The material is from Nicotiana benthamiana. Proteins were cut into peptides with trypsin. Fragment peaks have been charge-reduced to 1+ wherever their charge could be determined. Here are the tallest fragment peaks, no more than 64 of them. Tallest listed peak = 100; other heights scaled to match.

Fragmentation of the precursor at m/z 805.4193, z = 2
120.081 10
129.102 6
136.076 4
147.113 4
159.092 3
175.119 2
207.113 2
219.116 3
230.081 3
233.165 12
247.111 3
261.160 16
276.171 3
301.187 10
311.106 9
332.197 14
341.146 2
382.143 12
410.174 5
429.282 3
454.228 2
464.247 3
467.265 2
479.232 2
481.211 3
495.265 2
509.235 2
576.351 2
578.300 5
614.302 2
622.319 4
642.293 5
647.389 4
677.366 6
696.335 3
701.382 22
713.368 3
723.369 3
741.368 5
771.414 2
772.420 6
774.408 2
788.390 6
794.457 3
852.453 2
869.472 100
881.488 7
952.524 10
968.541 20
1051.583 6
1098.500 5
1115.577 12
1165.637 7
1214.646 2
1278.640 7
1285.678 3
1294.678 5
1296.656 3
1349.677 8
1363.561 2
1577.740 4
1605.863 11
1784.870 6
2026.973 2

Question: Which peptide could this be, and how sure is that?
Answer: FLAYM[+15.9949]VPAPNELTK
Probability: 0.99

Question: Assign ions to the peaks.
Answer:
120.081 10 F immonium
129.102 6 y1-H2O
136.076 4 Y immonium
147.113 4 y1
159.092 3 unassigned
175.119 2 unassigned
207.113 2 unassigned
219.116 3 int M[+15.9949]V-CO
230.081 3 unassigned
233.165 12 a2
247.111 3 int M[+15.9949]V
261.160 16 b2
276.171 3 unassigned
301.187 10 unassigned
311.106 9 int YM[+15.9949]
332.197 14 b3
341.146 2 int PNE
382.143 12 int AYM[+15.9949]
410.174 5 int YM[+15.9949]V
429.282 3 unassigned
454.228 2 int PNEL
464.247 3 unassigned
467.265 2 a4
479.232 2 unassigned
481.211 3 int AYM[+15.9949]V
495.265 2 b4
509.235 2 int PAPNE
576.351 2 unassigned
578.300 5 b5-CH4SO
614.302 2 a5
622.319 4 int PAPNEL
642.293 5 b5
647.389 4 unassigned
677.366 6 b6-CH4SO
696.335 3 unassigned
701.382 22 y6
713.368 3 a6
723.369 3 y13-NH3^2
741.368 5 b6
771.414 2 unassigned
772.420 6 y7
774.408 2 unassigned
788.390 6 unassigned
794.457 3 unassigned
852.453 2 y8-NH3
869.472 100 y8
881.488 7 unassigned
952.524 10 unassigned
968.541 20 y9
1051.583 6 y10-CH4SO
1098.500 5 unassigned
1115.577 12 y10
1165.637 7 unassigned
1214.646 2 y11-CH4SO
1278.640 7 y11
1285.678 3 y12-CH4SO
1294.678 5 unassigned
1296.656 3 unassigned
1349.677 8 y12
1363.561 2 unassigned
1577.740 4 unassigned
1605.863 11 unassigned
1784.870 6 unassigned
2026.973 2 unassigned

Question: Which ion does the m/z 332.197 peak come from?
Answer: Peak at m/z 332.197, assigned b3: the first 3 residues (FLA), charge 1+.